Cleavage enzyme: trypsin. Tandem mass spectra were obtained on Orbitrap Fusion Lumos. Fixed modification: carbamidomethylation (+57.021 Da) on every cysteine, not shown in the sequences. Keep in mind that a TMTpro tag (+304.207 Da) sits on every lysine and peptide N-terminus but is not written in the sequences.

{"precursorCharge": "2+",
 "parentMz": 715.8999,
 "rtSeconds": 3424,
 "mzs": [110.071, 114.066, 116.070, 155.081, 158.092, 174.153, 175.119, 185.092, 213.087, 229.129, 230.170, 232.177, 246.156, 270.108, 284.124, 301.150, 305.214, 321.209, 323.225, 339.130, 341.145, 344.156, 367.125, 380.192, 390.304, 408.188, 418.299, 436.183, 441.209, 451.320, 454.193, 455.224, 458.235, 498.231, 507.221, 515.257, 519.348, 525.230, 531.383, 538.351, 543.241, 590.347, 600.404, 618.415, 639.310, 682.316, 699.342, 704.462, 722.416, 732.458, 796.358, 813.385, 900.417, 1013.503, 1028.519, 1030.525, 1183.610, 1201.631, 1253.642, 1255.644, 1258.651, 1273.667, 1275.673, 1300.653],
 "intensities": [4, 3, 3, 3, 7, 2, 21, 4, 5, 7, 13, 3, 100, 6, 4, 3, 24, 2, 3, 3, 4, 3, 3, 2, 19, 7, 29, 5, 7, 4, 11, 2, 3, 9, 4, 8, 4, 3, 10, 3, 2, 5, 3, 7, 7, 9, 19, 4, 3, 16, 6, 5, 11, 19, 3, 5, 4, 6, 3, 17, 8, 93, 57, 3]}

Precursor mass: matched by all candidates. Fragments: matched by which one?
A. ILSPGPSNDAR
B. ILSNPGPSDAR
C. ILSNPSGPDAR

Answer C: ILSNPSGPDAR. Matched b and y ion counts: 8 for A, 10 for B and 12 for C.

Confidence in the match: secure
Peaks accounted for:
* 155.081 = internal-GP
* 158.092 = y1-NH3
* 175.119 = y1
* 185.092 = internal-PS
* 213.087 = internal-PD
* 229.129 = y2-NH3
* 246.156 = y2
* 270.108 = internal-GPD
* 284.124 = internal-PDA
* 305.214 = whole tag
* 341.145 = internal-GPDA
* 344.156 = y3-NH3
* 390.304 = a1
* 418.299 = b1
* 441.209 = y4-NH3
* 454.193 = internal-PSGPD
* 458.235 = y4
* 498.231 = y5-NH3
* 515.257 = y5
* 525.230 = internal-PSGPDA
* 531.383 = b2
* 600.404 = b3-H2O
* 618.415 = b3
* 682.316 = y7-NH3
* 699.342 = y7
* 704.462 = a4
* 732.458 = b4
* 796.358 = y8-NH3
* 813.385 = y8
* 900.417 = y9
* 1013.503 = y10